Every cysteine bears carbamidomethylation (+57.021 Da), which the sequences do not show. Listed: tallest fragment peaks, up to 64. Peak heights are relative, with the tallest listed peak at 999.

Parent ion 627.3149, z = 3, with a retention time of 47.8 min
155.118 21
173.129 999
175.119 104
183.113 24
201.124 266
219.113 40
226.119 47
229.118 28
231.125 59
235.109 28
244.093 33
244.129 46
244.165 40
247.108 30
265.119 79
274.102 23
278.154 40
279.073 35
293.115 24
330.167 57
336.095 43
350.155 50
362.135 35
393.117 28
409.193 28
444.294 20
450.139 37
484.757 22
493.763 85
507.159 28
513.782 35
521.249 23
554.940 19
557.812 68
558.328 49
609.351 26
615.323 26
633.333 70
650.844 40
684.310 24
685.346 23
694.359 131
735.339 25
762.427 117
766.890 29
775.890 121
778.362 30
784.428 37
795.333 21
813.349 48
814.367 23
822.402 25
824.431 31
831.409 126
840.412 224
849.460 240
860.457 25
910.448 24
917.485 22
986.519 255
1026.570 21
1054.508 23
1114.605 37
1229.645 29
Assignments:
a2: 173.129
y1: 175.119
b2-H2O: 183.113
b2: 201.124
int(VE): 229.118
int(DK): 244.129
int(EY-CO): 265.119
int(SAD): 274.102
int(EY): 293.115
b3: 330.167
y4: 444.294
y9-H2O²⁺: 484.757
y9²⁺: 493.763
y10²⁺: 557.812
y11²⁺: 615.323
y12²⁺: 650.844
y13²⁺: 694.359
y7: 762.427
y14-H2O²⁺: 766.890
y14²⁺: 775.890
y15-H2O²⁺: 831.409
y15²⁺: 840.412
y8: 849.460
y9: 986.519
y10: 1114.605
y11: 1229.645
Peptide: TVEYSADKHSGFNAVVR
How sure: 99%
Close rivals: none
Theoretical neutral mass: 1878.9224 Da; Precursor error: +0.2 ppm; Explained intensity: 72%; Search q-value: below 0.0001; Stretches of unproven order: T1-V2, G11-N13, A14-V16

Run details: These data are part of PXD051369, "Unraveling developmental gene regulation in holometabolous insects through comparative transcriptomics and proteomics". Organism of origin: Bombyx mori. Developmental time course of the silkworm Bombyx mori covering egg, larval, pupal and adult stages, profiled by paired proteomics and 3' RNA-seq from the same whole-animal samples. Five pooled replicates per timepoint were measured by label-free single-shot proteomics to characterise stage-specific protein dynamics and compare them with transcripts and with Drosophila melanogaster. Recorded for this sample: material: whole animal; time: pupa, day 3 post-pupation; stage: pupa. The sample was digested using trypsin. Recorded with HCD fragmentation (instrument: Orbitrap Exploris 480).